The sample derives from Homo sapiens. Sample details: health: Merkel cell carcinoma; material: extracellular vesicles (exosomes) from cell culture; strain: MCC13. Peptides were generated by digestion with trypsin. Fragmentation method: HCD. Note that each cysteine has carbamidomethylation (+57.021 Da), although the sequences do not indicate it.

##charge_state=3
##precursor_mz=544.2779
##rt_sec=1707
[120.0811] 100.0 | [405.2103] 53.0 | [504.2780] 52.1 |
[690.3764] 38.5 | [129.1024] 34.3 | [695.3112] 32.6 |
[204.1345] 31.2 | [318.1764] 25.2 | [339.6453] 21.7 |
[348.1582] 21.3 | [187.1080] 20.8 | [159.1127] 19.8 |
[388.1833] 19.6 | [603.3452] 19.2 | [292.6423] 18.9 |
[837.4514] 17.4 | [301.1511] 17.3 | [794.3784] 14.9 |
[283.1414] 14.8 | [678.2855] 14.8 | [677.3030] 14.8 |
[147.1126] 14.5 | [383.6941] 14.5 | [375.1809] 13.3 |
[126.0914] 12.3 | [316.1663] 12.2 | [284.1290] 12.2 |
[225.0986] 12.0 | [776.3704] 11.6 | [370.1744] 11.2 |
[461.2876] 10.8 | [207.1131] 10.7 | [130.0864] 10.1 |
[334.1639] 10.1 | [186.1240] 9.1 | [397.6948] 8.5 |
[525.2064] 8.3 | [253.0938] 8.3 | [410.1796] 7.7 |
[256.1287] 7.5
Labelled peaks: 147.1126 -> y1+, 204.1345 -> y2+, 318.1764 -> y3+, 405.2103 -> y4+, 504.2780 -> y5+, 603.3452 -> y6+, 690.3764 -> y7+, 837.4514 -> y8+, 284.1290 -> b5++, 695.3112 -> b6+, 348.1582 -> b6++, 794.3784 -> b7+, 397.6948 -> b7++, 129.1024 -> y1-H2O+, 130.0864 -> y1-NH3+, 186.1240 -> y2-H2O+, 187.1080 -> y2-NH3+, 301.1511 -> y3-NH3+, 388.1833 -> y4-NH3+, 677.3030 -> b6-H2O+, 678.2855 -> b6-NH3+, 339.6453 -> b6-NH3++, 776.3704 -> b7-H2O+, 225.0986 -> int(HS), 253.0938 -> int(DH), 410.1796 -> int(HSGQ), 120.0811 -> immonium F
Best candidate: [+42.0106]-KDHSGQVFSVVSNGK [0.99]
Bond coverage: 10 of 14 | Source protein: Thrombospondin-1 (THBS1, P07996) | Location: 110-124 | Neutral mass: 1629.812 Da | Residues the ladder does not order: K1-G5